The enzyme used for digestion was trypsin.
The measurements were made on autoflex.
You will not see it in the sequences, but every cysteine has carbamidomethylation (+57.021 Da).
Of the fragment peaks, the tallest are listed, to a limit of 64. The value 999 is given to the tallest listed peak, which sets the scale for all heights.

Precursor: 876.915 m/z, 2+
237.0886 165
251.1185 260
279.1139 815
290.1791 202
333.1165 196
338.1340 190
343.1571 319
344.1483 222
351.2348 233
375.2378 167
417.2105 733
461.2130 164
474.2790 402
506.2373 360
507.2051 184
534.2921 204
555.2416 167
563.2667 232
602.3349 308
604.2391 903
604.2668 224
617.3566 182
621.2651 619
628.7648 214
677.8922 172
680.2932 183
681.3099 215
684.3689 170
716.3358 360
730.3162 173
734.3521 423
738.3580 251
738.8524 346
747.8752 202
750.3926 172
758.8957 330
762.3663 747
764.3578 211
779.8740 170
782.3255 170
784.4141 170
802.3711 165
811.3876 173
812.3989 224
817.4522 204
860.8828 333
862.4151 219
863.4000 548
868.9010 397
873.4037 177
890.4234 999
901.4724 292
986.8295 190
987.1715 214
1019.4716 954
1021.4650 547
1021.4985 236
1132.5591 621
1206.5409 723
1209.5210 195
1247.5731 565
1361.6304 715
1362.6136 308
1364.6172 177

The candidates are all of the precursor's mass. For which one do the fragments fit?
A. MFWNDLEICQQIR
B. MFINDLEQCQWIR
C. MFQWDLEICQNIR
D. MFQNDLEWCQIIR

B.

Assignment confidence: 0.99
Fragment annotation: y6 = 890.4234; y7 = 1019.4716; b5-NH3 = 604.2391; b2 = 279.1139; y5 = 762.3663; y10 = 1361.6304; y8 = 1132.5591; b5 = 621.2651; y9 = 1247.5731; b7 = 863.4000; b6 = 734.3521; y3 = 474.2790; b4 = 506.2373; b6-H2O = 716.3358; internal-IND = 343.1571; y4 = 602.3349; a2 = 251.1185; y10 2+ = 681.3099; y6-NH3 = 873.4037; y12 2+ = 811.3876; y12-H2O 2+ = 802.3711